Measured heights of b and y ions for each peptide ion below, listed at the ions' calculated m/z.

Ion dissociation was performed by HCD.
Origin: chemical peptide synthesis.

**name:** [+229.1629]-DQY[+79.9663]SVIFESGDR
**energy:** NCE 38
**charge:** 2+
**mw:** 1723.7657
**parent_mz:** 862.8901
175.119 0.95 [y1]
290.146 0.04 [y2]
345.197 0.71 [b1]
347.167 0.13 [y3]
434.199 0.60 [y4]
473.256 0.21 [b2]
563.242 0.11 [y5]
710.310 0.24 [y6]
716.285 0.11 [b3]
803.317 0.23 [b4]
823.394 1.00 [y7]
902.386 0.37 [b5]
922.463 0.07 [y8]
1009.495 0.09 [y9]
1015.470 0.25 [b6]
1162.538 0.08 [b7]
1252.525 0.04 [y10]
1291.581 0.06 [b8]
1380.583 0.05 [y11]
1550.661 0.09 [b11]
END

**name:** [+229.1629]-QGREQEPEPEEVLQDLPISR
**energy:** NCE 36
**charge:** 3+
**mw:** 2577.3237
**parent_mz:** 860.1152
175.119 0.31 [y1]
236.648 0.02 [y4++]
262.151 0.04 [y2]
286.179 0.05 [b3++]
350.703 0.05 [y6++]
358.229 0.05 [b1]
414.730 0.06 [b5++]
472.288 0.27 [y4]
479.251 0.39 [b6++]
527.778 0.07 [b7++]
585.372 1.00 [y5]
592.299 0.55 [b8++]
640.825 0.04 [b9++]
698.378 0.02 [y12++]
700.394 0.26 [b4]
705.347 0.29 [b10++]
769.868 0.60 [b11++]
811.425 0.18 [y14++]
819.402 0.34 [b12++]
828.457 0.55 [y7]
875.944 0.16 [y15++]
939.973 0.09 [y16++]
941.541 0.35 [y8]
957.495 0.14 [b6]
997.487 0.73 [b15++]
1040.610 0.21 [y9]
1054.029 0.06 [b16++]
1054.548 0.05 [b7]
1111.058 0.04 [y19++]
1169.652 0.18 [y10]
1183.590 0.23 [b8]
1202.613 0.10 [b19++]
1298.695 0.05 [y11]
1395.748 0.32 [y12]
1621.843 0.11 [y14]
END

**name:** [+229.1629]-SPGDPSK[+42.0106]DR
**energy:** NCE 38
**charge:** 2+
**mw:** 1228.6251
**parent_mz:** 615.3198
175.119 0.19 [y1]
290.146 0.01 [y2]
317.202 0.26 [b1]
457.222 0.02 [y8++]
471.276 0.01 [b3]
586.303 0.73 [b4]
644.336 1.00 [y5]
770.388 0.02 [b6]
816.385 0.01 [y7]
913.437 0.13 [y8]
1055.521 0.05 [b8]
END

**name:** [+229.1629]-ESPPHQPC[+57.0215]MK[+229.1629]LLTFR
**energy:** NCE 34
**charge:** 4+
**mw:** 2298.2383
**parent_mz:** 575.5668
175.119 0.09 [y1]
322.187 0.01 [y2]
359.213 0.04 [b1]
389.208 0.28 [b5++]
423.235 0.03 [y3]
446.245 0.25 [b2]
453.238 0.37 [b6++]
465.600 0.05 [y9+++]
503.834 0.01 [y6++]
536.319 0.03 [y4]
543.298 0.06 [b3]
569.354 0.07 [y7++]
588.649 0.01 [b11+++]
618.674 0.01 [y13+++]
640.350 0.01 [b4]
649.370 0.08 [y8++]
697.896 1.00 [y9++]
709.049 0.02 [b14+++]
761.925 0.09 [y10++]
777.409 0.09 [b5]
830.455 0.04 [y11++]
905.468 0.01 [b6]
END

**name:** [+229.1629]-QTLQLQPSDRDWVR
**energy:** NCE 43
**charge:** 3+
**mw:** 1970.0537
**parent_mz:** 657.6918
175.119 1.00 [y1]
274.187 0.10 [y2]
358.229 0.44 [b1]
366.201 0.19 [y5++]
423.714 0.02 [y6++]
459.276 0.83 [b2]
460.267 0.84 [y3]
515.757 0.05 [y8++]
572.361 0.61 [b3]
575.294 0.16 [y4]
636.328 0.02 [y10++]
698.891 0.03 [b10++]
700.419 0.64 [b4]
731.395 0.06 [y5]
756.404 0.10 [b11++]
756.900 0.08 [y12++]
807.423 0.03 [y13++]
813.503 0.11 [b5]
898.978 0.01 [b13++]
941.562 0.06 [b6]
1030.506 0.02 [y8]
END

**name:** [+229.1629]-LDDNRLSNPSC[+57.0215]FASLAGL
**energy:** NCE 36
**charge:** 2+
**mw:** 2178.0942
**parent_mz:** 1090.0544
132.102 0.04 [y1]
189.123 0.09 [y2]
260.160 0.05 [y3]
343.254 0.13 [b1]
458.281 0.22 [b2]
573.308 0.47 [b3]
627.836 0.03 [b9++]
671.352 0.07 [b10++]
687.351 0.04 [b4]
751.367 0.26 [b11++]
824.901 0.33 [b12++]
843.452 0.07 [b5]
860.420 0.56 [b13++]
861.417 0.12 [y16++]
903.936 1.00 [b14++]
956.536 0.04 [b6]
960.478 0.33 [b15++]
995.996 0.28 [b16++]
1022.498 0.04 [y10]
1024.507 0.13 [b17++]
1043.568 0.04 [b7]
1157.611 0.19 [b8]
1606.801 0.08 [y15]
1836.854 0.03 [y17]
END

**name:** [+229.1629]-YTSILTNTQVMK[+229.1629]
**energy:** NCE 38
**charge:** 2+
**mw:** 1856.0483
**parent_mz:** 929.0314
376.276 0.90 [y1]
393.234 0.64 [b1]
494.281 0.42 [b2]
507.316 0.80 [y2]
581.313 1.00 [b3]
606.385 0.39 [y3]
694.397 0.78 [b4]
734.443 0.20 [y4]
807.481 0.59 [b5]
835.491 0.22 [y5]
908.529 0.27 [b6]
949.534 0.24 [y6]
1022.572 0.13 [b7]
1050.582 0.37 [y7]
1123.620 0.10 [b8]
1163.666 0.24 [y8]
1251.678 0.13 [b9]
1276.750 0.05 [y9]
1350.747 0.07 [b10]
1363.782 0.07 [y10]
1464.829 0.06 [y11]
1481.787 0.02 [b11]
END

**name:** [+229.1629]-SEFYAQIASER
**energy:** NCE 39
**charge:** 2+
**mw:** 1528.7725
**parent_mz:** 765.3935
175.119 1.00 [y1]
304.162 0.12 [y2]
317.202 0.37 [b1]
391.194 0.12 [y3]
446.245 0.66 [b2]
462.231 0.19 [y4]
575.315 0.17 [y5]
593.313 0.64 [b3]
703.373 0.12 [y6]
756.377 1.00 [b4]
774.410 0.24 [y7]
827.414 0.61 [b5]
937.474 0.26 [y8]
955.472 0.88 [b6]
1068.556 0.19 [b7]
1084.542 0.34 [y9]
1139.593 0.13 [b8]
1213.585 0.21 [y10]
1226.625 0.04 [b9]
1355.668 0.15 [b10]
END

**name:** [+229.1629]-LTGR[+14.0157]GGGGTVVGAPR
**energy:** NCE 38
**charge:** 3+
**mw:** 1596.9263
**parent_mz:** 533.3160
172.108 0.16 [y3++]
175.119 0.27 [y1]
250.153 0.03 [y5++]
272.172 0.11 [y2]
336.224 0.19 [b4++]
343.209 0.07 [y3]
343.254 0.13 [b1]
364.734 0.03 [b5++]
393.245 0.02 [b6++]
400.230 0.55 [y4]
421.756 0.03 [b7++]
444.302 0.09 [b2]
450.267 0.04 [b8++]
499.299 0.58 [y5]
500.790 0.17 [b9++]
501.323 0.11 [b3]
549.312 0.03 [y12++]
550.325 0.45 [b10++]
577.823 0.08 [y13++]
598.367 0.20 [y6]
599.859 0.23 [b11++]
628.370 1.00 [b12++]
663.888 0.65 [b13++]
699.415 0.08 [y7]
712.415 0.17 [b14++]
756.436 0.04 [y8]
785.483 0.02 [b6]
813.458 0.04 [y9]
870.479 0.06 [y10]
927.501 0.14 [y11]
1000.574 0.02 [b9]
1099.642 0.04 [b10]
END

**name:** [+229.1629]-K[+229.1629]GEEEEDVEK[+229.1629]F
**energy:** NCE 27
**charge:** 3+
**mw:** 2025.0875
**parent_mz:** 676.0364
166.086 0.02 [y1]
294.218 0.05 [b1++]
322.728 0.02 [b2++]
387.250 0.18 [b3++]
451.771 0.25 [b4++]
516.292 0.24 [b5++]
523.344 0.19 [y2]
580.814 0.29 [b6++]
587.428 0.01 [b1]
638.327 1.00 [b7++]
652.387 0.23 [y3]
687.861 0.28 [b8++]
751.455 0.31 [y4]
866.482 0.10 [y5]
995.525 0.06 [y6]
1124.567 0.03 [y7]
1253.610 0.03 [y8]
END

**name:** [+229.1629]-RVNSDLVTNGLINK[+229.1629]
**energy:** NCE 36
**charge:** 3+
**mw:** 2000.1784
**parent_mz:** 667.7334
193.639 0.02 [b1++]
302.205 0.04 [y3++]
376.276 0.54 [y1]
386.271 0.04 [b1]
401.224 1.00 [b5++]
457.766 0.39 [b6++]
490.319 0.91 [y2]
507.301 0.37 [b7++]
544.337 0.04 [y8++]
557.825 0.17 [b8++]
603.403 0.70 [y3]
614.846 0.20 [b9++]
643.357 0.78 [b10++]
658.393 0.09 [y10++]
699.899 0.19 [b11++]
716.487 0.09 [y4]
756.441 0.04 [b12++]
773.508 0.26 [y5]
801.442 0.33 [b5]
813.462 0.04 [b13++]
887.551 0.19 [y6]
914.526 0.28 [b6]
988.599 0.19 [y7]
1013.594 0.22 [b7]
1087.667 0.04 [y8]
1114.642 0.17 [b8]
1200.751 0.04 [y9]
1228.685 0.04 [b9]
1285.706 0.13 [b10]
1398.790 0.06 [b11]
END

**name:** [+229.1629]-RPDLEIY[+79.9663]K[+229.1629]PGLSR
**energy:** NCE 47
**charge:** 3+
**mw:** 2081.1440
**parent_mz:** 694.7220
175.119 1.00 [y1]
188.121 0.02 [y3++]
193.639 0.05 [b1++]
242.166 0.02 [b2++]
262.151 0.26 [y2]
299.679 0.79 [b3++]
356.221 0.09 [b4++]
375.235 0.10 [y3]
386.271 0.68 [b1]
420.742 0.21 [b5++]
432.257 0.10 [y4]
443.787 0.02 [y6++]
477.285 0.07 [b6++]
483.324 0.08 [b2]
529.309 0.63 [y5]
598.351 0.52 [b3]
598.799 0.04 [b7++]
621.844 0.03 [y8++]
686.365 0.03 [y9++]
711.435 0.07 [b4]
742.907 0.03 [y10++]
840.478 0.14 [b5]
886.567 0.02 [y6]
953.562 0.04 [b6]
954.523 0.03 [b12++]
END

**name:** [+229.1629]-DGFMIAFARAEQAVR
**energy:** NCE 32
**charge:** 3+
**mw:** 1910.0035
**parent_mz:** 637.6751
175.119 1.00 [y1]
680.328 0.50 [b4]
719.871 0.50 [b11++]
783.900 1.00 [b12++]
819.419 1.00 [b13++]
868.953 1.00 [b14++]
END

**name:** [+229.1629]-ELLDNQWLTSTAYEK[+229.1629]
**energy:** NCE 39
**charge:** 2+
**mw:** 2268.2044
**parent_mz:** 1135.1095
359.213 1.00 [b1]
376.276 0.65 [y1]
472.297 0.71 [b2]
505.318 0.33 [y2]
585.381 0.34 [b3]
668.382 0.34 [y3]
700.408 0.89 [b4]
739.419 0.22 [y4]
814.451 0.28 [b5]
840.466 0.16 [y5]
927.498 0.20 [y6]
942.509 0.42 [b6]
1028.546 0.26 [y7]
1128.589 0.15 [b7]
1141.630 0.14 [y8]
1241.673 0.07 [b8]
1327.710 0.07 [y9]
1342.720 0.02 [b9]
1455.768 0.01 [y10]
1569.811 0.02 [y11]
END